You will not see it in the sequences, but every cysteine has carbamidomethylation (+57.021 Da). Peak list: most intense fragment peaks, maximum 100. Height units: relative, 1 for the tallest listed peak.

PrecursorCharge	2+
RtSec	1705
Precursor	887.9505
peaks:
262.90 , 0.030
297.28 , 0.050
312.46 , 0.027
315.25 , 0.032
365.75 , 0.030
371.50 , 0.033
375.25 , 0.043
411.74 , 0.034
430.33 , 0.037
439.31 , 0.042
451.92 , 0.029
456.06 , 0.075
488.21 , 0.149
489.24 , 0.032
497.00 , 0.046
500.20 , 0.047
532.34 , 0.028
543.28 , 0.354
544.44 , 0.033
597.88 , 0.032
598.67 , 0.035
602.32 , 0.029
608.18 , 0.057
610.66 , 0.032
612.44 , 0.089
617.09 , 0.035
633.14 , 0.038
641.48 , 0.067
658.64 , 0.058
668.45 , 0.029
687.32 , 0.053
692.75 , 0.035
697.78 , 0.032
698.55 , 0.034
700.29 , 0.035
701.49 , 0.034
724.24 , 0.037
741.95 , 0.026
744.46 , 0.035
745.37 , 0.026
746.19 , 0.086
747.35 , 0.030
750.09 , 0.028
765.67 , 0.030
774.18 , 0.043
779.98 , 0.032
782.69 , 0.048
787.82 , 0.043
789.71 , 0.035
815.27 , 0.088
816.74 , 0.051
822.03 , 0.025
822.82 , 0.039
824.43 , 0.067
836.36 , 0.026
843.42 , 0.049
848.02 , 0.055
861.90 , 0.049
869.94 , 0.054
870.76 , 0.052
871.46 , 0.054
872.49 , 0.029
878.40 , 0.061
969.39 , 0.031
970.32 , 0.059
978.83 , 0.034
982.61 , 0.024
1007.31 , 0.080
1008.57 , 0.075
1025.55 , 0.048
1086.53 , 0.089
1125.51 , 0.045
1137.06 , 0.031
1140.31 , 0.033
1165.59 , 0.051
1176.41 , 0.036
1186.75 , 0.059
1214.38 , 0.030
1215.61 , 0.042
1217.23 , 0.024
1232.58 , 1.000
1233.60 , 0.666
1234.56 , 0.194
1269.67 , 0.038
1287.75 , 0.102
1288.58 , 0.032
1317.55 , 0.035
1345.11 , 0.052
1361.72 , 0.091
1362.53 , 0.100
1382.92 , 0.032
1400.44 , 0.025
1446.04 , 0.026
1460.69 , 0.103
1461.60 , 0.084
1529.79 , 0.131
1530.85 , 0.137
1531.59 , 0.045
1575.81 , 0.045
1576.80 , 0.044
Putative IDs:
#1 AKDVEPQEGAFDLEVK 99%
Modified residues: none; Chemical formula: C78H123N19O28; Explained intensity: 50%; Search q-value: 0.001; Protein match: Trans sialidase, putative (Tb05.29K2.440, Q57VW9); Residues: 173-188; Species: Trypanosoma brucei; Observed mass: 1773.886 Da
Matched peaks:
* 375.25 = y3
* 488.21 = y4
* 878.40 = y8
* 1232.58 = y11
* 1361.72 = y12
* 1460.69 = y13
* 1575.81 = y14
* 315.25 = b3
* 543.28 = b5
* 1025.55 = b10
* 1287.75 = b12
* 1529.79 = b14
* 815.27 = b15²⁺
* 1215.61 = y11-NH3
* 1269.67 = b12-H2O
* 612.44 = a6
* 489.24 = y4 13C
* 544.44 = b5 13C
* 1233.60 = y11 13C
* 1288.58 = b12 13C
* 1461.60 = y13 13C
* 1530.85 = b14 13C
* 1576.80 = y14 13C

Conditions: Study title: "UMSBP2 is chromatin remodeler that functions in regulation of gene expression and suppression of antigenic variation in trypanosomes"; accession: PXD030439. Organism: Trypanosoma brucei. Sample conditions: material: cell lysate; treatment: affinity pull-down with TbUMSBP2 bait; extract: high-salt eluate, SDS-PAGE gel band, tryptic digest. Proteolysis: trypsin. Run on LTQ Orbitrap, fragmented with CID. Low-resolution MS/MS; allow 0.5 m/z on fragment masses.